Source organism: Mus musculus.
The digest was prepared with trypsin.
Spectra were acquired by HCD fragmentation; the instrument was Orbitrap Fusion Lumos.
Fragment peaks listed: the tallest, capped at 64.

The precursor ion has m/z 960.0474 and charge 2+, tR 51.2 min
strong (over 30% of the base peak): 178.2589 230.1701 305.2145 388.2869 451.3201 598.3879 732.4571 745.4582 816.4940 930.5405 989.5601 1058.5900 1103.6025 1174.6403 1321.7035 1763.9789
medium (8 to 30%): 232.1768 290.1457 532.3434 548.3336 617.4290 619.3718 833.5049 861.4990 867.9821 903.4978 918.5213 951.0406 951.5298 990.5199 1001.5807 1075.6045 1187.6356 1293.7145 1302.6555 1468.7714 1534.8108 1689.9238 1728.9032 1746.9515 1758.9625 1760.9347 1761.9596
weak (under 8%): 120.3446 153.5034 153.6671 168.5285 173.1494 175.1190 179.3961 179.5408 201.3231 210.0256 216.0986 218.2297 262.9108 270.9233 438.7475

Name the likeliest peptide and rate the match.
IAK[+304.2071]DEGANAFFK[+304.2071] (99%)

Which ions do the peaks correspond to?
- 451.3201: y1
- 598.3879: y2
- 745.4582: y3
- 816.4940: y4
- 930.5405: y5
- 1001.5807: y6
- 1058.5900: y7
- 1187.6356: y8
- 1302.6555: y9
- 867.9821: y10^2+
- 903.4978: y11^2+
- 617.4290: b3
- 732.4571: b4
- 861.4990: b5
- 918.5213: b6
- 989.5601: b7
- 1103.6025: b8
- 1174.6403: b9
- 1321.7035: b10
- 1468.7714: b11
- 833.5049: a5
- 1075.6045: a8
- 1293.7145: a10
- 951.0406: precursor-H2O^2+
- 951.5298: precursor-NH3^2+
- 548.3336: internal-K[+304.2071]D
- 619.3718: internal-AK[+304.2071]D
- 305.2145: intact tag

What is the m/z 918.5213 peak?
Ion: b6. m/z: 918.5213. Corresponds to the first 6 residues (IAKDEG), charge 1+.

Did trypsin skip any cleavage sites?
n = 1; after K3.